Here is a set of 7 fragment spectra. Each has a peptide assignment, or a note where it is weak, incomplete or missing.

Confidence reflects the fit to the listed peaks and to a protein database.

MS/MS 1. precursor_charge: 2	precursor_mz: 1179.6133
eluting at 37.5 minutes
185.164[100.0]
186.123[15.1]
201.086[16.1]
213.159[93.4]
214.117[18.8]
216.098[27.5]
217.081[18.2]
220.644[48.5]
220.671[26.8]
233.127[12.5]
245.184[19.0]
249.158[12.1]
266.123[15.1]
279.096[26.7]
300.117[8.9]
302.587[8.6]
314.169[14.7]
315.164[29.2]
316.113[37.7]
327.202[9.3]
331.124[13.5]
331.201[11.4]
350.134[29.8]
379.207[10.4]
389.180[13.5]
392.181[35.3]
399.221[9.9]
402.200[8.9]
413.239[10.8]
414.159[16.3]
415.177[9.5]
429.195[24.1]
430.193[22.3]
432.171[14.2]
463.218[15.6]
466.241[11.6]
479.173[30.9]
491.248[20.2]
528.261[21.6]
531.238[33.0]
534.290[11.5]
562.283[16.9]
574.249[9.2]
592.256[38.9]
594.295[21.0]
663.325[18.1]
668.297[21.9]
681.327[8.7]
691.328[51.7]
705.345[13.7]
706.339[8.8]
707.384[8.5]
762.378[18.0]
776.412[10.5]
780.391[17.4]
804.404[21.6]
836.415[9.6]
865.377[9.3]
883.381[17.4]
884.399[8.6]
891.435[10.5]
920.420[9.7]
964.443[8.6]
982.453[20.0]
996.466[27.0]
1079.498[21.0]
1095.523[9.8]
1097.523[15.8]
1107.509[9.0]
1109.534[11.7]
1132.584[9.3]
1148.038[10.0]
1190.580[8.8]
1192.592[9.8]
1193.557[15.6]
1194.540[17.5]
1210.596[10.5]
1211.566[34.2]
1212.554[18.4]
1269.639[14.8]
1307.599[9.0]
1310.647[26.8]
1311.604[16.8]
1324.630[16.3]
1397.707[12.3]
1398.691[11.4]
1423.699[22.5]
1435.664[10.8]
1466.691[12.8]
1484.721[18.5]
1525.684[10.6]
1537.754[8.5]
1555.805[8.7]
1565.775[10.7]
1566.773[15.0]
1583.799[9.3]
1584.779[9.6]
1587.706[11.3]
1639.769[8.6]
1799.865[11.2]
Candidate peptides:
1. VLYDAEISQIHQSVTDTNVIL 0.99
Fragment assignments: a2 185.16 | b2 213.16 | y2 245.18 | internal AEI 314.17 | internal QSV 315.16 | internal DAE 316.11 | internal NVI 327.20 | internal DTN 331.12 | internal YDA 350.13 | internal QIH 379.21 | internal LYD 392.18 | internal DAEI 429.20 | internal DTNV 430.19 | internal TDTN 432.17 | internal LYDA 463.22 | internal SQIH 466.24 | internal YDAE 479.17 | b4 491.25 | a5 534.29 | b5 562.28 | b6 691.33 | a7 776.41 | b7 804.40 | b8 891.44 | b10 1132.58 | b11 1269.64 | b12 1397.71 | b13 1484.72 | y14-NH3 1537.75 | a14 1555.81 | b14-H2O 1565.78 | b14-NH3 1566.77 | b14 1583.80 | b16 1799.87

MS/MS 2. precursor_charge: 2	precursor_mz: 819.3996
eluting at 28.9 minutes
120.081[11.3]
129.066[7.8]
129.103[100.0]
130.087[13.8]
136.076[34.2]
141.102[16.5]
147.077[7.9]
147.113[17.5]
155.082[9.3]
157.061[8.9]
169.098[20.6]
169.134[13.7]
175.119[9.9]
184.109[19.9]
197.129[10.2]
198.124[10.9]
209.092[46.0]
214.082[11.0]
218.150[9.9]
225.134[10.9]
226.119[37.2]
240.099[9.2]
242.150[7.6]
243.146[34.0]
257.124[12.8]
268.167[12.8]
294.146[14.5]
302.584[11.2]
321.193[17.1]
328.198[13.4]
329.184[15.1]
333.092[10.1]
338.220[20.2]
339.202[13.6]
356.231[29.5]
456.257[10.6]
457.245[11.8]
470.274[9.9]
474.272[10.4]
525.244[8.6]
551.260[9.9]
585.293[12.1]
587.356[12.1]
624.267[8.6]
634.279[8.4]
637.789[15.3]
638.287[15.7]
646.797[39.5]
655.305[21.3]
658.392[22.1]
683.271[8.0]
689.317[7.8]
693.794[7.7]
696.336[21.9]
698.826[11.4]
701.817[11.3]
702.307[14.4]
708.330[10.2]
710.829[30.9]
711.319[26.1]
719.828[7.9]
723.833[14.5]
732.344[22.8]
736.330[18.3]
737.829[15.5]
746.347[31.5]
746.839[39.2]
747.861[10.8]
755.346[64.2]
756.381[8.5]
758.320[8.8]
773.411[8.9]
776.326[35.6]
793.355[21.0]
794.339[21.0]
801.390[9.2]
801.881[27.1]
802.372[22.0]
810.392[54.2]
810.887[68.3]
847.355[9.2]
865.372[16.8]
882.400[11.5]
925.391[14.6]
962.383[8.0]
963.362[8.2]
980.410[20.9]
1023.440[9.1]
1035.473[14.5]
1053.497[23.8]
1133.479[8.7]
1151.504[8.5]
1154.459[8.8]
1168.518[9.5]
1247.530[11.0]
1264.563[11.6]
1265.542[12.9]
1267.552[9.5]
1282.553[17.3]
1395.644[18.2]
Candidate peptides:
1. NKLNDLEDALQQAK + a potassium ion in place of a proton (+37.956 Da) (site open) 0.90
Fragment assignments: y1-H2O 129.10 | y1-NH3 130.09 | y1 147.11 | y2 218.15 | b2-H2O 225.13 | b2-NH3 226.12 | internal LQ 242.15 | b2 243.15 | internal QQ 257.12 | y3-H2O 328.20 | y3-NH3 329.18 | b3-H2O 338.22 | b3-NH3 339.20 | b3 356.23 | y4-H2O 456.26 | y4-NH3 457.25 | b4 470.27 | y4 474.27 | b5 585.29 | y5 587.36 | b11-H2O 2+ 637.79 | b11-NH3 2+ 638.29 | b11 2+ 646.80 | y6 658.39 | y12-H2O 2+ 689.32 | b12-H2O 2+ 701.82 | b12-NH3 2+ 702.31 | b12 2+ 710.83 | b13-NH3 2+ 737.83 | b13 2+ 746.35 | y7-NH3 756.38 | y7 773.41 | prec-H2O 2+ 810.39 | prec-NH3 2+ 810.89 | b7-H2O 847.36 | b7 865.37 | b8-H2O 962.38 | b8 980.41 | y9-H2O 1035.47 | y9 1053.50 | y10-NH3 1151.50 | y10 1168.52 | y11-H2O 1264.56 | y11-NH3 1265.54 | y11 1282.55 | y12 1395.64

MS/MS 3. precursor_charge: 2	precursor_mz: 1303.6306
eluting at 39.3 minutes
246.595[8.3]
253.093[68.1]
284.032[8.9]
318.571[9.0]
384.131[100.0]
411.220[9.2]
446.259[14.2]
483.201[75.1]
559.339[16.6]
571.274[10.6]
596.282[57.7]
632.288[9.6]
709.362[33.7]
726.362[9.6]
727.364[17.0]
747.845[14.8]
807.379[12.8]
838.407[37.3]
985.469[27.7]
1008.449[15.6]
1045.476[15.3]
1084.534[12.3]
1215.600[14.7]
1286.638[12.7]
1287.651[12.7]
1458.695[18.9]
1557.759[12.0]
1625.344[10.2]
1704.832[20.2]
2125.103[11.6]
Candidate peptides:
1. DHMVLLEFVTAAGITHGM[+15.9949]DELYK 0.90
Fragment assignments: b2 253.09 | b3 384.13 | b4 483.20 | b5 596.28 | b6 709.36 | y7-CH4SO 807.38 | b7 838.41 | b8 985.47 | y8 1008.45 | b9 1084.53 | y11-CH4SO 1215.60

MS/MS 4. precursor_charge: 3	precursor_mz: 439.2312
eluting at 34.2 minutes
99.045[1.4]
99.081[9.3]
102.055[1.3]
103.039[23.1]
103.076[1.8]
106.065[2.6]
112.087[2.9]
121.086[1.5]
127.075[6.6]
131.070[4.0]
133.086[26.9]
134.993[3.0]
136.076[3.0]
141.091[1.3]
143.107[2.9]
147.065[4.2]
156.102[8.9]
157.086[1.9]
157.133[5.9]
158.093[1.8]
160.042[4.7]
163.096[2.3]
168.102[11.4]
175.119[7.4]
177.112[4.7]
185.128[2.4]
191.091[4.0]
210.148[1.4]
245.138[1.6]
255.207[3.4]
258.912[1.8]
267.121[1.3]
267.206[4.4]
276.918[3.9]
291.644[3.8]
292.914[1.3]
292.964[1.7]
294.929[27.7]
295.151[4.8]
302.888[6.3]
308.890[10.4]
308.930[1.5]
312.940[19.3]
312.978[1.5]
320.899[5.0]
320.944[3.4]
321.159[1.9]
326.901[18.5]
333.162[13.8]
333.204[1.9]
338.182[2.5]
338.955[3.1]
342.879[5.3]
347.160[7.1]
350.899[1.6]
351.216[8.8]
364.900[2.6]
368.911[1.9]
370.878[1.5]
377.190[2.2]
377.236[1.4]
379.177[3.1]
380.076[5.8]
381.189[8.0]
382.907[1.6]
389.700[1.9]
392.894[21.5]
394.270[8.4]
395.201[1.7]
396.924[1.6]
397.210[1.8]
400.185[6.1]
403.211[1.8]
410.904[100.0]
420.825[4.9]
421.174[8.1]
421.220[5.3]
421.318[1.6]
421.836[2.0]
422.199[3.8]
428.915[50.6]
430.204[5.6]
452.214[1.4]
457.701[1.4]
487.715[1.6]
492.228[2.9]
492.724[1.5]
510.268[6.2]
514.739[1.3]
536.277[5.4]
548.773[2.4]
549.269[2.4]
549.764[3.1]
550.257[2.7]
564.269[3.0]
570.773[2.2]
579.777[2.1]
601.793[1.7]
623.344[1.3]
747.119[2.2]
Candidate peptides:
1. LALDLEIATYR plus a potassium ion in place of a proton (+37.956 Da), site not determined 0.20
2. LALDIEIATYR and a potassium ion in place of a proton (+37.956 Da), position not fixed by the fragments 0.20
Mass alone cannot separate the I and L versions.
Fragment assignments (best match): imm R-NH3 112.09 | imm Y 136.08 | a2 157.13 | y1-NH3 158.09 | y1 175.12 | b2 185.13 | y2-NH3 321.16 | y2 338.18 | y3-H2O 421.22 | y3-NH3 422.20 | y7 2+ 452.21 | y4 510.27 | y10 2+ 601.79 | y5 623.34

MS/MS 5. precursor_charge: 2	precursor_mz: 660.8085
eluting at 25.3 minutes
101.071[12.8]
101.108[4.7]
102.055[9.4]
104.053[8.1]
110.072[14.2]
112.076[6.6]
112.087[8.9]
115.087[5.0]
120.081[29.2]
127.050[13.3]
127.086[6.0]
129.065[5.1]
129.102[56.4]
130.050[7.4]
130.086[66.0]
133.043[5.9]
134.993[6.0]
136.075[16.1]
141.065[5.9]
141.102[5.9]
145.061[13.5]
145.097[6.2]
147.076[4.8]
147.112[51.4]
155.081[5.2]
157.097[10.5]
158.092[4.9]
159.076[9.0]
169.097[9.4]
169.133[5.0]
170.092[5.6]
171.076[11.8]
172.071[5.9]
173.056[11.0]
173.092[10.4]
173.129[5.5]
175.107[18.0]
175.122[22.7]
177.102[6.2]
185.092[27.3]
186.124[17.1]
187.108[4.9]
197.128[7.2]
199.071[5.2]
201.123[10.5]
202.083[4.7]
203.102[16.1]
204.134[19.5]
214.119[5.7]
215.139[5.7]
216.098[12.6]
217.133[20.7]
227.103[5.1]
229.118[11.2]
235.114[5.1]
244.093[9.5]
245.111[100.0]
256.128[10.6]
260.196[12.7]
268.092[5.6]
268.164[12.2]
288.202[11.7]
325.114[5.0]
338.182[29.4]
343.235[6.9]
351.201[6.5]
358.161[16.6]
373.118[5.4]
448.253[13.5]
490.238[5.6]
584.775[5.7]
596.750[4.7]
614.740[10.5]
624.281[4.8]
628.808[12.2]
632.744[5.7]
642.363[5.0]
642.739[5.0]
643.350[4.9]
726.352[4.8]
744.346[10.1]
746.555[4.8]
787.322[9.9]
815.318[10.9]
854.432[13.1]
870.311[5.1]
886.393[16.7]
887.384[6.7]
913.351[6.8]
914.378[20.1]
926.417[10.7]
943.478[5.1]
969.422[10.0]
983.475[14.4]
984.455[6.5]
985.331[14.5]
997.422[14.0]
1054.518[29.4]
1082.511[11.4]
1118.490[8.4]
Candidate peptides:
1. TTAENEFVM[+15.9949]LK and a sodium ion in place of a proton (+21.982 Da), position not fixed by the fragments 0.90
Fragment assignments: imm K 101.11 | imm E 102.06 | imm M 104.05 | imm F 120.08 | y1-H2O 129.10 | y1-NH3 130.09 | y1 147.11 | a2 175.11 | b2-H2O 185.09 | b2 203.10 | b3-H2O 256.13 | y2 260.20 | y3-CH4SO 343.24 | prec-CH4SO 2+ 628.81 | a7 787.32 | b7 815.32 | a8 886.39 | b8 914.38 | y8-CH4SO 983.48 | b9-CH4SO 997.42 | y9-CH4SO 1054.52

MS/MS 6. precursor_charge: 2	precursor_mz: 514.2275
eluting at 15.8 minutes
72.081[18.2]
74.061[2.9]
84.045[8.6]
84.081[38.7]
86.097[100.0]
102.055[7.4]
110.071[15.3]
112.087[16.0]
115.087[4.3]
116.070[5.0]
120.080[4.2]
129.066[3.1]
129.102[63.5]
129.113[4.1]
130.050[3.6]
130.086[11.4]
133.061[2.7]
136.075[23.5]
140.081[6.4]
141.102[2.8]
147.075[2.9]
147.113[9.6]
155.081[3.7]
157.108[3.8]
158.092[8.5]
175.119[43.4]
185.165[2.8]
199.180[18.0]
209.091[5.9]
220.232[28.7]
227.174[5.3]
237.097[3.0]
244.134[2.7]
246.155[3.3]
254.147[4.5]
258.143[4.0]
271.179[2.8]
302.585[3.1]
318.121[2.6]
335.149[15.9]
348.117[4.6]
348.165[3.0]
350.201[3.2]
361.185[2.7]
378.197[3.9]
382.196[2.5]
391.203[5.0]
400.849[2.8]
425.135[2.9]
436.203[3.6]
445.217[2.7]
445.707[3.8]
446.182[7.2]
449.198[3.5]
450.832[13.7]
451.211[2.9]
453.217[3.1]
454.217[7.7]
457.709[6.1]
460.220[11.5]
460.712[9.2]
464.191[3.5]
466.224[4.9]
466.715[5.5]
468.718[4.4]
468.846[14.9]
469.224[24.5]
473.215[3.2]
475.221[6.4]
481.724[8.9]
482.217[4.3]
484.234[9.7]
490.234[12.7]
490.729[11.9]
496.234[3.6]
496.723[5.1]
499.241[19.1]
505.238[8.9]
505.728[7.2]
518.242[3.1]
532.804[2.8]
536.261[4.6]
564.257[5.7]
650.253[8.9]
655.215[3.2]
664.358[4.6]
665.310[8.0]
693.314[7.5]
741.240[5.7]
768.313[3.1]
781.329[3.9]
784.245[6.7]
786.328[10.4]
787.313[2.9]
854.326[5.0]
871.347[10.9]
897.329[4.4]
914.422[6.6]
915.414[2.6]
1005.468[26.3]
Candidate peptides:
1. LLEGEEC[+57.0215]R with a sodium ion in place of a proton (+21.982 Da) (unlocalised) 0.90
Fragment assignments: imm E-H2O 84.05 | imm L/I 86.10 | imm E 102.06 | imm R-NH3 112.09 | imm R 129.11 | y1-H2O 157.11 | y1-NH3 158.09 | y1 175.12 | a2 199.18 | b2 227.17 | y2-NH3 318.12 | y2 335.15 | a3 350.20 | b3 378.20 | y3-H2O 446.18 | y3 464.19 | b5 564.26 | y5 650.25 | a6 665.31 | b6 693.31 | y6-NH3 784.25 | y7-NH3 897.33

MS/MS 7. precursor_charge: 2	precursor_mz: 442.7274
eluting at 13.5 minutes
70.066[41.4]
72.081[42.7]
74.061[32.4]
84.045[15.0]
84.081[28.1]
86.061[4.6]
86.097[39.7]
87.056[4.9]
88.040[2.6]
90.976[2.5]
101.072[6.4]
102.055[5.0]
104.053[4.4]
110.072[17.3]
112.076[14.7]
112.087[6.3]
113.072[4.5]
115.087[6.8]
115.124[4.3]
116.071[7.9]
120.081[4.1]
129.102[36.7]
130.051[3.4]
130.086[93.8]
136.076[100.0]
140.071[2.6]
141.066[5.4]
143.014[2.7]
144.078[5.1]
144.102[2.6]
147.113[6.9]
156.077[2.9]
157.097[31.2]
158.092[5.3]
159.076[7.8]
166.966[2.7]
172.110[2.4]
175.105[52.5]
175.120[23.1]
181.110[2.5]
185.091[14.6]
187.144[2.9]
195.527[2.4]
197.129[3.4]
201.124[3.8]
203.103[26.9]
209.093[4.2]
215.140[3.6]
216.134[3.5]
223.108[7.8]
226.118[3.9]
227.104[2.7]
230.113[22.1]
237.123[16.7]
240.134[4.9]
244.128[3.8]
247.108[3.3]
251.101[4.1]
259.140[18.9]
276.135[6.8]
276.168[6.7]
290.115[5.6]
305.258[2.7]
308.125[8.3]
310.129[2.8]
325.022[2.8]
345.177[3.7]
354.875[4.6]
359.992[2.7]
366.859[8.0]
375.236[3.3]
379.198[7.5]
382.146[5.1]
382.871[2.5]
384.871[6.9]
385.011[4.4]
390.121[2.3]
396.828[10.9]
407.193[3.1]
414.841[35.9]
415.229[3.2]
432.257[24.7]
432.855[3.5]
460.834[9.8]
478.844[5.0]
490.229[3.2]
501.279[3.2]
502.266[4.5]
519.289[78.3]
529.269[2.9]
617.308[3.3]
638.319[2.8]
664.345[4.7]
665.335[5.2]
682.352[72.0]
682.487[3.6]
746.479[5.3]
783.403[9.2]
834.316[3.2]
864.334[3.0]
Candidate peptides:
1. TTYSGVTR 0.99
Fragment assignments: imm V 72.08 | a1 74.06 | imm R-NH3 112.09 | internal GV-CO 129.10 | imm Y 136.08 | internal GV 157.10 | y1-NH3 158.09 | a2 175.11 | y1 175.12 | b2-H2O 185.09 | internal VT 201.12 | b2 203.10 | internal YS-CO 223.11 | internal SGV-H2O 226.12 | internal SGV 244.13 | internal YS 251.10 | y2-NH3 259.14 | y2 276.17 | internal YSG-H2O 290.12 | internal YSG 308.13 | internal SGVT 345.18 | y3 375.24 | internal YSGV 407.19 | y4-NH3 415.23 | y4 432.26 | y5-H2O 501.28 | y5-NH3 502.27 | y5 519.29 | y6-H2O 664.35 | y6 682.35 | y7 783.40

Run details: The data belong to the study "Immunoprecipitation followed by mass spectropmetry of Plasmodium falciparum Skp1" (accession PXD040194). Derived from Plasmodium falciparum 3D7. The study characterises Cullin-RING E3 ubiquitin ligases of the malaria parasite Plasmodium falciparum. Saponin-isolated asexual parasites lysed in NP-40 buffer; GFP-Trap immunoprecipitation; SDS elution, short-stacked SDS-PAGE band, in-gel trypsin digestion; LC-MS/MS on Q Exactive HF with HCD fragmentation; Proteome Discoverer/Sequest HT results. The sample was digested using trypsin. Instrument: Q Exactive HF; fragmentation: HCD.